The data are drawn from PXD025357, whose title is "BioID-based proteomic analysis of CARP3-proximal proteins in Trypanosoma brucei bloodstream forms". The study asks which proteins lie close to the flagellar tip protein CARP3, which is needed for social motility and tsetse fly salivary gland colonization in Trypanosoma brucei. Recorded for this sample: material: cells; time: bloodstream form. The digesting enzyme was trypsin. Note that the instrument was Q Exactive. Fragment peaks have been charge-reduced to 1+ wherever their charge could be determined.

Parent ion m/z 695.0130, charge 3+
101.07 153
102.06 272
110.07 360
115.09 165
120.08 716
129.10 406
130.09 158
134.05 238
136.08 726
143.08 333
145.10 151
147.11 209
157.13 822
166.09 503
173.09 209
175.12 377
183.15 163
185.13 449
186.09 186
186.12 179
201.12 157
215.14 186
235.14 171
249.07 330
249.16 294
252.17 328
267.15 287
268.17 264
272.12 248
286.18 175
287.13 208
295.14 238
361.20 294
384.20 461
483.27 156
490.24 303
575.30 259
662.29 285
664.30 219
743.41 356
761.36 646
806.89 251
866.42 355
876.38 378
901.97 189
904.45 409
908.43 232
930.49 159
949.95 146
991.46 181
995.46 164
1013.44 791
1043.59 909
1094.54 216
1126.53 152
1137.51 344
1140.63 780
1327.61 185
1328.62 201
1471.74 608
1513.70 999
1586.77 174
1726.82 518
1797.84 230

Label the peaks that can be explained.
175.12 y1 | 361.20 y2 | 490.24 y3 | 662.29 y5 | 761.36 y6 | 876.38 y7 | 1013.44 y8 | 1126.53 y9 | 1327.61 y11 | 664.30 y11^2+ | 1513.70 y13 | 806.89 y14^2+ | 1726.82 y15 | 1797.84 y16 | 949.95 y17^2+ | 185.13 b2 | 286.18 b3 | 268.17 b3-H2O | 157.13 a2 | 272.12 internal DVG | 287.13 internal TAN | 102.06 E immonium | 110.07 H immonium | 1328.62 y11 M+1

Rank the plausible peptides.
  ALTANVSVSNLHDVGDEWR: 99%

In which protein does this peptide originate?
thymidine kinase (Tb10.70.7270, Q38CF2), residues 259 to 277.